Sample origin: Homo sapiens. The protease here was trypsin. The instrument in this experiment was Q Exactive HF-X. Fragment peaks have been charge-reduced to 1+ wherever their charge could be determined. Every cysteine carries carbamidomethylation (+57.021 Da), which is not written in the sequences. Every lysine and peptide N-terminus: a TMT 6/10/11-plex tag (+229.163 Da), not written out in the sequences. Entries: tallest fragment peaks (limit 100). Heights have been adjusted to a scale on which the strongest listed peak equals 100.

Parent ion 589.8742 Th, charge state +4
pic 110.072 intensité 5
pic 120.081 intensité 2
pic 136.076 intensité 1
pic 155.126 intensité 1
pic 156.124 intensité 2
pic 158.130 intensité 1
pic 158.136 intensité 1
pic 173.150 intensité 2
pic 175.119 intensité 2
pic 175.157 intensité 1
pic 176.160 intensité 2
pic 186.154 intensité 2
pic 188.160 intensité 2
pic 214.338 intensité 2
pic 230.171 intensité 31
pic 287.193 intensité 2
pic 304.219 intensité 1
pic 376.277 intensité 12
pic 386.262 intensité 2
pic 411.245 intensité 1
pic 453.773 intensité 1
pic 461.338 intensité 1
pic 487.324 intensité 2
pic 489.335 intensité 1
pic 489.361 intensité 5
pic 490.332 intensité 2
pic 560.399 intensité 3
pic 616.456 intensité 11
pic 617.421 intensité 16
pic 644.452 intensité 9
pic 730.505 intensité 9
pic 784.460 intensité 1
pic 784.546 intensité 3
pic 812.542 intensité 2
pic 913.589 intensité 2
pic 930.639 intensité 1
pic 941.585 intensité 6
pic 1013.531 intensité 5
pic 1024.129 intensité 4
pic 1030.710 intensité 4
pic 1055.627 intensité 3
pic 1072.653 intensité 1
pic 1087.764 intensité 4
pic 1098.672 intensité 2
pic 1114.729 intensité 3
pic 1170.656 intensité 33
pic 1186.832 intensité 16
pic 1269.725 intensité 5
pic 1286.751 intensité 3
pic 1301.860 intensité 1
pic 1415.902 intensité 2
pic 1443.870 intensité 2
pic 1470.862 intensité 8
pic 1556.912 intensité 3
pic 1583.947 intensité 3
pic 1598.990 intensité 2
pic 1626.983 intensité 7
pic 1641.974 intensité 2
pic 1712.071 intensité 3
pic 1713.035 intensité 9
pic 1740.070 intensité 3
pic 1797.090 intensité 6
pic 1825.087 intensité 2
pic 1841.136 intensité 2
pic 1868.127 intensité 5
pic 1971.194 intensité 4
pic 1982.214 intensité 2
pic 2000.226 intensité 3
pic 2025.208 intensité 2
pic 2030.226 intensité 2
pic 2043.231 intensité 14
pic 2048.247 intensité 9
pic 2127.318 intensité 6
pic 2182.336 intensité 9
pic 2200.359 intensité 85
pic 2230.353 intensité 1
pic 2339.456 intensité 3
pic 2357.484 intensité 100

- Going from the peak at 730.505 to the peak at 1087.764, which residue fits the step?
  A residue mass of 357.258, that of lysine (K) with a TMT 6/10/11-plex tag, matches the observed gap of 357.259.

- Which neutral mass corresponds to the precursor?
  That works out to 2355.468 Da: (m/z − 1.00728) × 4.

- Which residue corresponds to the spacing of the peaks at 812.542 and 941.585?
  That is a gap of 129.043, so it matches glutamate (E) (residue mass 129.043).

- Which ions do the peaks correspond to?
  - 376.277: y1 +K
- 489.361: y2 +L
- 560.399: y3 +A
- 617.421: y4 +G
- 730.505: y5 +L
- 1087.764: y6 +K
- 1186.832: y7 +V
- 1301.860: y8 +D
- 1415.902: y9 +N
- 1713.035: y12 +PAE
- 287.193: b1 +G
- 644.452: b2 +K
- 812.542: b4 +PA
- 941.585: b5 +E
- 1055.627: b6 +N
- 1170.656: b7 +D
- 1269.725: b8 +V
- 1626.983: b9 +K
- 1740.070: b10 +L
- 1797.090: b11 +G
- 1868.127: b12 +A
- 616.456: a2
- 784.546: a4
- 913.589: a5
- 1598.990: a9
- 1712.071: a10
- 230.171: tag ion

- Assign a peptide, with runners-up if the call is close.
  GKPAENDVKLGALK (0.99)

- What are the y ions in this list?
  y1, y2, y3, y4, y5, y6, y7, y8, y9 and y12.